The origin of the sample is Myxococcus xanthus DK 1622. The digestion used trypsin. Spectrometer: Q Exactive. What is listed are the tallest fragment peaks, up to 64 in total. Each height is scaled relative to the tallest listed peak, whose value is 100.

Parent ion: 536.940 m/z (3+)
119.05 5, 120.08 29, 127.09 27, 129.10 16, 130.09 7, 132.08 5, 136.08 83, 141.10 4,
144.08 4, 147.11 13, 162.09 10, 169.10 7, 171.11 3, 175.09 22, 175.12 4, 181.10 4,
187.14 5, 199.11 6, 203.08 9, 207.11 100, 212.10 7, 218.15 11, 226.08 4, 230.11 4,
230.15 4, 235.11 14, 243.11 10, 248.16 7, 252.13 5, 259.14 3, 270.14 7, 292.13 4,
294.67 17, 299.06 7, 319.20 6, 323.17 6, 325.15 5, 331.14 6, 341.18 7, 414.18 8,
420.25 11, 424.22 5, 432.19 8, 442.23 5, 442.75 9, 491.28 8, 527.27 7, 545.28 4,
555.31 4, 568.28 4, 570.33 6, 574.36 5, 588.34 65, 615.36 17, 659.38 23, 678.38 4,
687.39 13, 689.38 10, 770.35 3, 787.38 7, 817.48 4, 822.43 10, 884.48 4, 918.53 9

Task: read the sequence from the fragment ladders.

The precursor appears at m/z 536.940 with charge 3+; its neutral mass is 1607.798 Da.

y ladder (C-terminus first), start = water + proton (19.018):
y1 147.11: +128.09 = K
y2 248.16: +101.05 = T
y3 319.20: +71.04 = A
y4 420.25: +101.05 = T
y5 491.28: +71.03 = A
y6 588.34: +97.06 = P
y7 659.38: +71.04 = A
y8 822.43: +163.05 = Y
Step from the final y ion to the whole peptide (MH+): 786.38 = a gap, left open

b series, read from the N-terminus, starting from a proton (1.007):
b2 203.08: +202.07 = a gap that may be A + M, or D + S (this step gives no order)
b3 331.14: +128.06 = Q
b4 432.19: +101.05 = T
b5 545.28: +113.09 = L/I
b7 787.38: +242.10 = a gap that may be N + Q (this step gives no order)

The steps fix [gap 202.07]QTL[gap 242.10]YAPATATK, where a mass stands for residues that they leave open. I and L are not distinguished.

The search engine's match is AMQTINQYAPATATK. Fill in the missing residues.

202.07: AM, 202.078 by calculation
242.10: NQ, 242.102 by calculation
Total: 1607.798 Da calculated, 1607.798 Da from the precursor.

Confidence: 0.99
Interpreted peaks: 136.08: immonium Y, 588.34: y6, 659.38: y7, 175.09: a2, 294.67: y6++, 129.10: y1-H2O, 147.11: y1, 420.25: y4, 822.43: y8, 243.11: int NQ, 203.08: b2, 414.18: b4-H2O, 491.28: y5, 432.19: b4, 270.14: int PAT, 341.18: int APAT, 248.16: y2, 169.10: int AP, 212.10: int QT-H2O, 527.27: b5-H2O, 130.09: y1-NH3, 787.38: b7, 319.20: y3, 331.14: b3, 570.33: y6-H2O, 252.13: int PAT-H2O, 442.23: int PATAT, 141.10: int AP-CO, 230.11: int QT, 545.28: b5, 230.15: y2-H2O, 770.35: b7-NH3
Apparently also in the isolation window: SFGSPTITKDGVTVAK/3 at m/z 536.63, with 218.15: y2, 235.11: b2, 292.13: b3, 574.36: y6, 689.38: y7, 817.48: y8, 918.53: y9